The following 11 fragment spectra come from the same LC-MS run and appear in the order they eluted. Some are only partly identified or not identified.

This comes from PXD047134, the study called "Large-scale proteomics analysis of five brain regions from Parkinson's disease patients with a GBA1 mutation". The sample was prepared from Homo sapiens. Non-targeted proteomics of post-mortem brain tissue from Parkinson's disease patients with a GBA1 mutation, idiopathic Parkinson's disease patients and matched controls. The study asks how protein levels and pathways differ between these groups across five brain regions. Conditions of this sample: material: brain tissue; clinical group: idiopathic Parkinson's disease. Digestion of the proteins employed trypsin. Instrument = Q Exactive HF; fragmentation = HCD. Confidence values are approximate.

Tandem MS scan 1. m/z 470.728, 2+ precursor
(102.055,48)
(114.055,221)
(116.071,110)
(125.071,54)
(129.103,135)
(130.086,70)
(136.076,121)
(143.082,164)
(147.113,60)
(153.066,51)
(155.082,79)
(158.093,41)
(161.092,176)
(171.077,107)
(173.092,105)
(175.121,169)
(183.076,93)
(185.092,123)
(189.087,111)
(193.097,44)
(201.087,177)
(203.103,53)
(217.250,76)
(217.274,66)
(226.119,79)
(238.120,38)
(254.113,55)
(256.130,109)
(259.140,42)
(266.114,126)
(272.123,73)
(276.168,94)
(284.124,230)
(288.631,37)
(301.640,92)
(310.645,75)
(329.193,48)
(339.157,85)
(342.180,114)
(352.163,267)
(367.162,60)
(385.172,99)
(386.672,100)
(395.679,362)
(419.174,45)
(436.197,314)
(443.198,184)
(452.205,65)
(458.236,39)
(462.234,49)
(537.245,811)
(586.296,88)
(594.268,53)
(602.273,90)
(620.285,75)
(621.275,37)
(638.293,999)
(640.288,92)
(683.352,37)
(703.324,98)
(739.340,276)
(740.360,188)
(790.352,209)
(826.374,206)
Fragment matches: 175.121: y1+ +R, 329.193: y3+ +GP, 458.236: y4+ +E, 586.296: y6+ +GA, 683.352: y7+ +P, 342.180: y7++, 740.360: y8+ +G, 201.087: b2+ +AE, 158.093: y1-NH3+, 256.130: y5-H2O++, 183.076: b2-H2O+, 173.092: a2+, 102.055: imm(E)
Shortlist:
1. AEGPGAEGPR, 0.85
Molecular formula: C38H61N13O15
Monoisotopic mass: 939.4410 Da
Protein match: Transcription intermediary factor 1-beta (TRIM28, Q13263)

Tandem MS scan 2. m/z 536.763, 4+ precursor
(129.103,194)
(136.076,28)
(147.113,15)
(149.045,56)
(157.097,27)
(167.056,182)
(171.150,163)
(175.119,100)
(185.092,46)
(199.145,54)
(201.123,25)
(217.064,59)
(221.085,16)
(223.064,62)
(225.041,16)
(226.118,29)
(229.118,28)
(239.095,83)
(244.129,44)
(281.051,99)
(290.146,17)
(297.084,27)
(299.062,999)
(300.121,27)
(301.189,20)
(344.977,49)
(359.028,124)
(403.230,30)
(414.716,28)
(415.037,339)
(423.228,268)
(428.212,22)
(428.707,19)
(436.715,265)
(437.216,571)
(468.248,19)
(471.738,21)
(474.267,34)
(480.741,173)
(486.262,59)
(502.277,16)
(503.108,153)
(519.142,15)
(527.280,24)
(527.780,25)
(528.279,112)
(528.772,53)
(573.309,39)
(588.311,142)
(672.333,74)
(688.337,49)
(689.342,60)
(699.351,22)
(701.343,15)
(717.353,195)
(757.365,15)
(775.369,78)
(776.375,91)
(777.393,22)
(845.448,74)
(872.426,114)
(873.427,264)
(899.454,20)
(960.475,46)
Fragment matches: 147.113: y1+ +K, 301.189: y3+ +GP, 486.262: y5+ +GQ, 672.333: y7+ +GE, 244.129: b2+ +KD, 428.212: b4+ +PS, 428.707: b8++, 701.343: b15++, 129.103: y1-H2O+, 226.118: b2-H2O+
Shortlist:
1. KDPSKN[Deamidated]QGGGLSSSGAGEGQGPK, 0.60
2. KDPSKNQ[Deamidated]GGGLSSSGAGEGQGPK, 0.10
Too few site-determining ions to place the modification firmly.

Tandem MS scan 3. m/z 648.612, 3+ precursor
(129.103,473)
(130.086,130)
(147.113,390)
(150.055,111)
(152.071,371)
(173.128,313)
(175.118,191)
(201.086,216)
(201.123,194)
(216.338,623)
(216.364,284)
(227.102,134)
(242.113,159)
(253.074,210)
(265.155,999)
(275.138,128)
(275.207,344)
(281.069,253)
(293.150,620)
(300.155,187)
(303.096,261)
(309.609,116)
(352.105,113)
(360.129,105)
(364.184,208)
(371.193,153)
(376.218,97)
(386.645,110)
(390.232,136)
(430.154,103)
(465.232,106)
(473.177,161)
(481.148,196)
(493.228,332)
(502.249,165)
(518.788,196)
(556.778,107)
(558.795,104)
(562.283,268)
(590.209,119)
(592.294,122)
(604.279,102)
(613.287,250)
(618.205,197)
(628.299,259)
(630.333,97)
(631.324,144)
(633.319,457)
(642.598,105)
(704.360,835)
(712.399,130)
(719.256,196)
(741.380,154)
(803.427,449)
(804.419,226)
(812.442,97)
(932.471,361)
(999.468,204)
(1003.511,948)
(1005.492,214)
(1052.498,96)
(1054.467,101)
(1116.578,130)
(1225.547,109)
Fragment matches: 147.113: y1+ +K, 376.218: y4+ +TGA, 628.299: y6+ +DH, 741.380: y7+ +I, 371.193: y7++, 999.468: y9+ +EE, 1225.547: y11+ +PE, 613.287: y11++, 281.069: b2+ +C[Pyro-carbamidomethyl]H, 352.105: b3+ +A, 481.148: b4+ +E, 618.205: b5+ +H, 309.609: b5++, 719.256: b6+ +T, 360.129: b6++, 473.177: b8++ +PE, 129.103: y1-H2O+, 130.086: y1-NH3+, 201.123: y2-NH3+, 604.279: y11-H2O++, 253.074: a2+, 590.209: a5+, 642.598: precursor-H2O+++
Shortlist:
1. C[Pyro-carbamidomethyl]HAEHTPEEEIDHTGAK, 0.75

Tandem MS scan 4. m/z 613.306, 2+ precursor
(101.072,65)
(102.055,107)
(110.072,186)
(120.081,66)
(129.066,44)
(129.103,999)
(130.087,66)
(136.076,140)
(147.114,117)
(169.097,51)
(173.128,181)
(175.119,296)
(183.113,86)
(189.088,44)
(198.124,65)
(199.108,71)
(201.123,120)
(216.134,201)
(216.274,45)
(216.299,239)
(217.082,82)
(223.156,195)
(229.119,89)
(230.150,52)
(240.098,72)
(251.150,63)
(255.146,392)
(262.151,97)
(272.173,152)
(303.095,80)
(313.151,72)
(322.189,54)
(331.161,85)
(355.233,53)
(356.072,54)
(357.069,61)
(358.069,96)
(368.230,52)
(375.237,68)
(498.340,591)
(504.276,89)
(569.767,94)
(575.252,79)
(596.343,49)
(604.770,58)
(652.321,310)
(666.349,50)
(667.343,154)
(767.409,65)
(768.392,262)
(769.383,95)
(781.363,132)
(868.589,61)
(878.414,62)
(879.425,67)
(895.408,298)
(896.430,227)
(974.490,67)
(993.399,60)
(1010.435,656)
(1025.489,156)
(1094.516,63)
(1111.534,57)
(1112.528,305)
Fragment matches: 175.119: y1+ +R, 262.151: y2+ +S, 375.237: y3+ +L, 504.276: y4+ +Q[Deamidated], 667.343: y5+ +Y, 768.392: y6+ +T, 1025.489: y8+ +EQ, 1112.528: y9+ +S, 201.123: b2+ +IS, 879.425: y7-NH3+, 1094.516: y9-H2O+, 183.113: b2-H2O+, 173.128: a2+, 101.072: imm(Q), 102.055: imm(E), 136.076: imm(Y)
Shortlist:
1. ISEQTYQ[Deamidated]LSR, 0.99
Molecular formula: C52H84N14O20
Monoisotopic mass: 1224.5986 Da
Protein match: Syntaxin-binding protein 1 (STXBP1, P61764)

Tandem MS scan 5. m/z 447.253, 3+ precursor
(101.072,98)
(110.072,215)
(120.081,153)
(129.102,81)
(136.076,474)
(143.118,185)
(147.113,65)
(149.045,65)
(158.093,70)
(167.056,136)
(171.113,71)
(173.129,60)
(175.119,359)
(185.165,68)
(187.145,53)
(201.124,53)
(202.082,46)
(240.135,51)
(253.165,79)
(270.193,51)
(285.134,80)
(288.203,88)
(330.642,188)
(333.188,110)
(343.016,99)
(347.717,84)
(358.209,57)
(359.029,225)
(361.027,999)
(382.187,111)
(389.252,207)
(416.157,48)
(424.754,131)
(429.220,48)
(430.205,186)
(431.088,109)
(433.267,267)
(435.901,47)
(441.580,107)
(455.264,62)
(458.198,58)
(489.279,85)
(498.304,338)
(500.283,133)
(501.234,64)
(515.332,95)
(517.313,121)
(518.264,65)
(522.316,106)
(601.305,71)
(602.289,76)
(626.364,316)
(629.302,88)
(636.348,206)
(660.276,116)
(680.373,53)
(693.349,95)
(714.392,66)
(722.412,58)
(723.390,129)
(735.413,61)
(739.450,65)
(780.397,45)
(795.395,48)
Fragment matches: 175.119: y1+ +R, 333.188: y3+ +SA, 518.264: y5+ +AN, 601.305: y6+ +T[Dehydrated], 714.392: y7+ +L, 270.193: b2+ +LR, 498.304: b4+ +LD, 626.364: b5+ +Q, 739.450: b6+ +L, 158.093: y1-NH3+, 429.220: y4-H2O+, 430.205: y4-NH3+, 253.165: b2-NH3+, 441.580: precursor-NH3+++, 101.072: imm(Q)
Shortlist:
1. LRLDQLT[Dehydrated]ANSAR, 0.90
Molecular formula: C56H98N20O18
Monoisotopic mass: 1338.7368 Da
Protein match: Glial fibrillary acidic protein (GFAP, P14136)

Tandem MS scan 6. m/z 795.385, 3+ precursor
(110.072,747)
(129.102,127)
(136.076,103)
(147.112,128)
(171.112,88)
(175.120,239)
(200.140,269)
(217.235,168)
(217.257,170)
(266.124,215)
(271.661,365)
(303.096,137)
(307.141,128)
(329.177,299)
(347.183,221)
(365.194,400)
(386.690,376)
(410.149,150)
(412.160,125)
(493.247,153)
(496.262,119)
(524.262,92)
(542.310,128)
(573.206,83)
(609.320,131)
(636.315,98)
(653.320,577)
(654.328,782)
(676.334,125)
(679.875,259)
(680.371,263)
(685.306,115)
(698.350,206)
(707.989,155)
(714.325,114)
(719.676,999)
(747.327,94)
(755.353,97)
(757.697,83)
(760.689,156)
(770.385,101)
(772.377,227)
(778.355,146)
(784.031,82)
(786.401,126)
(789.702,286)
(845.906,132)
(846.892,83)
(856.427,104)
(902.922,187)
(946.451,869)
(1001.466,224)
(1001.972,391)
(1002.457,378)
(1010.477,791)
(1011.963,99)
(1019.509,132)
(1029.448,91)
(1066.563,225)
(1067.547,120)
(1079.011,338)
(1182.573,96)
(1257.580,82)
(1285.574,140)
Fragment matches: 175.120: y1+ +R, 542.310: y4+ +NPR, 271.661: y4++, 329.177: y5++ +N[Deamidated], 772.377: y6+ +D, 386.690: y6++, 845.906: y15++, 902.922: y16++ +N, 946.451: y17++ +S, 1010.477: y18++ +Q, 1079.011: y19++ +H, 719.676: y19+++, 365.194: b3+ +NLH, 493.247: b4+ +Q, 755.353: y6-NH3+, 1182.573: y10-NH3+, 1001.466: y18-H2O++, 1001.972: y18-NH3++, 347.183: b3-H2O+, 200.140: a2+, 789.702: precursor-NH3+++, 266.124: HQ internal, 110.072: imm(H)
Shortlist:
1. NLHQSNFSLSGAQIDDN[Deamidated]NPRR, 0.90
Molecular formula: C98H154N34O36
Monoisotopic mass: 2383.1265 Da
Protein match: Dihydropyrimidinase-related protein 1 (CRMP1, Q14194)

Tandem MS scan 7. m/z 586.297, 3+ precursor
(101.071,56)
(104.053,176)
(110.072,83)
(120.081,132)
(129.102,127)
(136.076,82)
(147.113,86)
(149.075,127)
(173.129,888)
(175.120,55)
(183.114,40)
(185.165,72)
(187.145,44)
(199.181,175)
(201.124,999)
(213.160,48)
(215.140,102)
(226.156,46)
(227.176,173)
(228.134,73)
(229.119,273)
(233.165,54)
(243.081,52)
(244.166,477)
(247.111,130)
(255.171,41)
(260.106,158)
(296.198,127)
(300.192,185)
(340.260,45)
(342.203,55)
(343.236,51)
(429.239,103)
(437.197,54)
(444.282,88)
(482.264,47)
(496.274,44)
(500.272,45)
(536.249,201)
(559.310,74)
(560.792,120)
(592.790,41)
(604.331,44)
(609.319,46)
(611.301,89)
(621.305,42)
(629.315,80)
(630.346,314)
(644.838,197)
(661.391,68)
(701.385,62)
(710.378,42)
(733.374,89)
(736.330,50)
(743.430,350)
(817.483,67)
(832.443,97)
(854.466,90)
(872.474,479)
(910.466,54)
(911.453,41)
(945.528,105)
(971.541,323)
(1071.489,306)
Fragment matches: 175.120: y1+ +R, 621.305: y5+, 736.330: y6+ +D, 437.197: y7++ +H, 1071.489: y9+ +PT, 536.249: y9++, 592.790: y10++ +I, 260.106: b2+ +MQ, 243.081: b2-NH3+, 101.071: imm(Q), 104.053: imm(M), 110.072: imm(H)
Shortlist:
1. MQVTLIPTHDSEVMR, 0.90
Molecular formula: C74H125N21O24S2
Monoisotopic mass: 1755.8648 Da
Protein match: Microtubule-associated protein 1B (MAP1B, P46821)

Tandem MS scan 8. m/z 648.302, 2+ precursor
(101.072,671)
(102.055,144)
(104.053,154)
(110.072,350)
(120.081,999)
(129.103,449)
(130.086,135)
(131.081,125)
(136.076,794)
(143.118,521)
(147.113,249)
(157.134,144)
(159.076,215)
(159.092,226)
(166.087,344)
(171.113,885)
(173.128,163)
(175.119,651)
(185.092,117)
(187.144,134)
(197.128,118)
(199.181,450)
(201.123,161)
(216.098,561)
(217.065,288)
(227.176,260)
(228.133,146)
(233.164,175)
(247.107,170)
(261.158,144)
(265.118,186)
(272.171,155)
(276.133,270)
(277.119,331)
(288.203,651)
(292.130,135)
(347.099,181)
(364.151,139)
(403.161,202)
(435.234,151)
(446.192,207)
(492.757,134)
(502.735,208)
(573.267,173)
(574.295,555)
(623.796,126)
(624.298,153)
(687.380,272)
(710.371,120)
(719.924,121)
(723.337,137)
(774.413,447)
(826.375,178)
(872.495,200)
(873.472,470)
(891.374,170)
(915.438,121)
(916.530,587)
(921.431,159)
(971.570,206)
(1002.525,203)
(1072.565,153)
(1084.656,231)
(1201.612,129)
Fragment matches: 166.087: y1+ +F, 723.337: y7+, 227.176: b2+ +LL, 573.267: b5+ +QCD, 915.438: b9+, 276.133: y2-H2O+, 277.119: y2-NH3+, 364.151: y3-NH3+, 826.375: b8-H2O+, 199.181: a2+, 101.072: imm(Q), 120.081: imm(F)
Shortlist:
1. LLQCDPSSASQF, 0.70

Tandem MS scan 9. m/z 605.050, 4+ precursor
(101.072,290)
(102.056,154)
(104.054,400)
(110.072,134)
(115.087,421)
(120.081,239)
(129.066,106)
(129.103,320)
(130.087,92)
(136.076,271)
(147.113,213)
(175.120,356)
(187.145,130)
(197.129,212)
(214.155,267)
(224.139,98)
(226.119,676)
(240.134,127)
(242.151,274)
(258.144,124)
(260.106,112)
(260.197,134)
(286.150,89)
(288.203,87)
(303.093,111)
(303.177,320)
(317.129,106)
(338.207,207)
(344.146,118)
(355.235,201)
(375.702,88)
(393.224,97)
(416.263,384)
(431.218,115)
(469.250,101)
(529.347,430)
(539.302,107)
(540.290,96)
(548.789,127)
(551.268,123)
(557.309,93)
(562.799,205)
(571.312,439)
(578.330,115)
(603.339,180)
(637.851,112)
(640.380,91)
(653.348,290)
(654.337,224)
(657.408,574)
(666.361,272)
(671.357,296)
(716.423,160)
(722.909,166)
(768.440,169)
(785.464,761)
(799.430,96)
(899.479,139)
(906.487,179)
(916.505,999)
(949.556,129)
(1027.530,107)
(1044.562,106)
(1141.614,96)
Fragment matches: 147.113: y1+ +K, 260.197: y2+ +L, 187.145: y3++ +I, 603.339: y5+ +DD, 716.423: y6+ +L, 129.103: y1-H2O+, 130.087: y1-NH3+, 101.072: imm(Q), 102.056: imm(E), 104.054: imm(M), 110.072: imm(H)
Shortlist:
1. ACVVHGSDLKDMTSEQLDDILK, 0.60

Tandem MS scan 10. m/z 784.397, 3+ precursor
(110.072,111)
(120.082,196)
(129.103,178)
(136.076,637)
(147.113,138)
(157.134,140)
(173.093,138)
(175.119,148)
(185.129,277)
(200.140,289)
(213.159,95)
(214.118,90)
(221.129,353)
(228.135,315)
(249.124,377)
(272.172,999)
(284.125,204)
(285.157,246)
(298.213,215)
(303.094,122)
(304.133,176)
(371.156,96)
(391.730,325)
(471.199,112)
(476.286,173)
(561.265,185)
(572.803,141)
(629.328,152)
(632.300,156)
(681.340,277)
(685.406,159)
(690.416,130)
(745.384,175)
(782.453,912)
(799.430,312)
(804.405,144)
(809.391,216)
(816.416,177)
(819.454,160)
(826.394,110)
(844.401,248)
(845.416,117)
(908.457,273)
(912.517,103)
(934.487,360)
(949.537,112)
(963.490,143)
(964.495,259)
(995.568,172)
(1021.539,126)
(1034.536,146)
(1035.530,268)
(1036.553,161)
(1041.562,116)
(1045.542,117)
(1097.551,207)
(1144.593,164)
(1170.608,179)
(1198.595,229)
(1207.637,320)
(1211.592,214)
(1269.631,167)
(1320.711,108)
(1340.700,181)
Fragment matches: 147.113: y1+ +K, 809.391: y7+, 908.457: y8+ +V, 1021.539: y9+ +L, 471.199: b4+, 681.340: b6+ +PI, 844.401: b7+ +Y, 129.103: y1-H2O+, 745.384: y14-H2O++, 826.394: b7-H2O+, 110.072: imm(H), 136.076: imm(Y)
Shortlist:
1. HTMTPIYPSSNTLVEMTLGMK, 0.85
Molecular formula: C102H167N25O32S3
Monoisotopic mass: 2350.1371 Da
Protein match: Serine/threonine-protein kinase TBK1 (TBK1, Q9UHD2)

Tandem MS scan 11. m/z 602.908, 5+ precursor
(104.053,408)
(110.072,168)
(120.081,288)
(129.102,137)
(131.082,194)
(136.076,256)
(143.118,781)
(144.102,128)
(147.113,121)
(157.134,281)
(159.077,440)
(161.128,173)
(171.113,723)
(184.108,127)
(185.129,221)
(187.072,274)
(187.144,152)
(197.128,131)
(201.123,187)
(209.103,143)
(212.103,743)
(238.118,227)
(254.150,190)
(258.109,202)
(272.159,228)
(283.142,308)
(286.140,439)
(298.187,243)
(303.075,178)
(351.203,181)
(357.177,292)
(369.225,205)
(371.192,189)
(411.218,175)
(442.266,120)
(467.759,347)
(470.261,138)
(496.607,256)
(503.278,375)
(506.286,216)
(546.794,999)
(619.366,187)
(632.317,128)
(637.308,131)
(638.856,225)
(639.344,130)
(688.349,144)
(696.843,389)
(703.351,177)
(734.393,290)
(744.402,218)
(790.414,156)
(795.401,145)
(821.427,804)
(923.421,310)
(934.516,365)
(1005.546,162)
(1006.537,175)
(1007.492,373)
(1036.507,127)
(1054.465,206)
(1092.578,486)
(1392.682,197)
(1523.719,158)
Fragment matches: none made
Shortlist: no peptide assigned